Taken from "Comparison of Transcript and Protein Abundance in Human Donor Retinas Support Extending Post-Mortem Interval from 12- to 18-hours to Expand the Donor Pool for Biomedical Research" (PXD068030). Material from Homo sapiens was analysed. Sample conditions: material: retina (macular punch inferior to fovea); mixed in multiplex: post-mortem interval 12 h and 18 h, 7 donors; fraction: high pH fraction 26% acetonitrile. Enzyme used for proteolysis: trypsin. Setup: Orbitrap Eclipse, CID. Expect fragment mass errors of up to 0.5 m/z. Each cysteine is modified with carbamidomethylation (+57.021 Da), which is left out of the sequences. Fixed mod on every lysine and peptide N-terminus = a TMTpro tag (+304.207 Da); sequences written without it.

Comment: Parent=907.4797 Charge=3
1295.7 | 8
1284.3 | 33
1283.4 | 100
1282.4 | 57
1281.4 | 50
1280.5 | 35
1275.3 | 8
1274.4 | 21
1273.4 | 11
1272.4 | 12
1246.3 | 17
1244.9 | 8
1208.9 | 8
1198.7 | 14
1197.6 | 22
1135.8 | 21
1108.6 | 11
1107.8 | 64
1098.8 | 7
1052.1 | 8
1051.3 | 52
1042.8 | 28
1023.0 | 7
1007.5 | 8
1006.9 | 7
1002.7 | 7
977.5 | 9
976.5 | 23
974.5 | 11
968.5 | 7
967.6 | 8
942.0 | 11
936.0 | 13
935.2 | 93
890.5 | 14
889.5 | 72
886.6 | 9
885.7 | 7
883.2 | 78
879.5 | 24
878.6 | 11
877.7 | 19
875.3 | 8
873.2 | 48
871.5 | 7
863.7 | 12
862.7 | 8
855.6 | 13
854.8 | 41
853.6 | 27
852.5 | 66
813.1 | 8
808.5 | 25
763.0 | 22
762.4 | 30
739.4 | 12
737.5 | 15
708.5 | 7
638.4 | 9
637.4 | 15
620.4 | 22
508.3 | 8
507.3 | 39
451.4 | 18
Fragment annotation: {"y1": 451.4, "b2": 507.3, "b2 isotope": 508.3, "b3": 620.4, "y2": 637.4, "y3": 708.5, "b9++": 762.4, "b10++": 813.1, "y5": 852.5, "y5 isotope": 853.6, "y10++": 873.2, "b11++": 877.7, "b12++": 935.2, "y6": 967.6, "y12++": 974.5, "b7": 976.5, "b7 isotope": 977.5, "y13++": 1002.7, "b15++": 1042.8, "y14++": 1051.3, "y15-H2O++": 1098.8, "y15++": 1107.8, "b16++": 1135.8, "y8": 1197.6, "y8 isotope": 1198.7, "y9-NH3": 1295.7}
Best candidate: SDLPGSDKDTEDGSAWK
Certainty: 99%
Mods: only the fixed ones
Molecular formula: C99[13C]21H189N23[15N]6O41
Calculated mass: 2719.4122 Da
Error: +1.8 ppm
Backbone bonds with an ion: 12 of 16
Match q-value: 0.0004
Source protein: Na(+)/H(+) exchange regulatory cofactor NHE-RF2 (NHERF2, Q15599)